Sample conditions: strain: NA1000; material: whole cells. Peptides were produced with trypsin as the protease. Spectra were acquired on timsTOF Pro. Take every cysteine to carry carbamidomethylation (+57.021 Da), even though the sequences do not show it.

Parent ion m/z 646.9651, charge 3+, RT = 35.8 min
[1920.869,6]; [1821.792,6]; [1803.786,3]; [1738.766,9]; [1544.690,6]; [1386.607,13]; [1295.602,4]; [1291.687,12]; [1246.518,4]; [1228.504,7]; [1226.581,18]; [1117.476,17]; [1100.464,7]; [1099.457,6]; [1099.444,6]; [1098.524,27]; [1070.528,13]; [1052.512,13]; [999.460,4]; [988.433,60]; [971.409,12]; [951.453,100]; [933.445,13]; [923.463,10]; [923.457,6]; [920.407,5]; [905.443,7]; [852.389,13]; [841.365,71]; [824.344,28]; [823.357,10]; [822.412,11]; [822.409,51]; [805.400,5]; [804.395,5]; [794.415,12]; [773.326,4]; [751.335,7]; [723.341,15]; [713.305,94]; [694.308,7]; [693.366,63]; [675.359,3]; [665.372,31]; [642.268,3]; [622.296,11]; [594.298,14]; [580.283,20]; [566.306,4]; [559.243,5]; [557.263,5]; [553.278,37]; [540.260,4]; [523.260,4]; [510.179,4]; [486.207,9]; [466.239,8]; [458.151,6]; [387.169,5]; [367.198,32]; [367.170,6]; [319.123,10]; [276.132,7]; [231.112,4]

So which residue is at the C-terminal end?
Residue: lysine (K).

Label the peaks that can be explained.
367.198: y3, 553.278: y4, 713.305: y5, 841.365: y6, 988.433: y7, 1117.476: y8, 559.243: y8++, 1246.518: y9, 1544.690: y13, 1738.766: y15, 920.407: y16++, 466.239: b5, 523.260: b6, 580.283: b7, 693.366: b8, 822.409: b9, 951.453: b10, 1098.524: b11, 1226.581: b12, 1386.607: b13, 824.344: y6-NH3, 971.409: y7-NH3, 486.207: y7-NH3++, 1099.457: y8-H2O, 1228.504: y9-H2O, 1821.792: y16-H2O, 675.359: b8-H2O, 804.395: b9-H2O, 933.445: b10-H2O, 665.372: a8, 794.415: a9, 923.457: a10, 1070.528: a11, 276.132: int FQ, 367.170: int TGHA, 510.179: int CWY, 1100.464: y8-H2O M+1

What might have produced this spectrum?
VTGHAGGLEEFQCWYGK
Match probability: 0.99
Lower-ranked matches: none in contention

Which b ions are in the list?
b5, b6, b7, b8, b9, b10, b11, b12 and b13.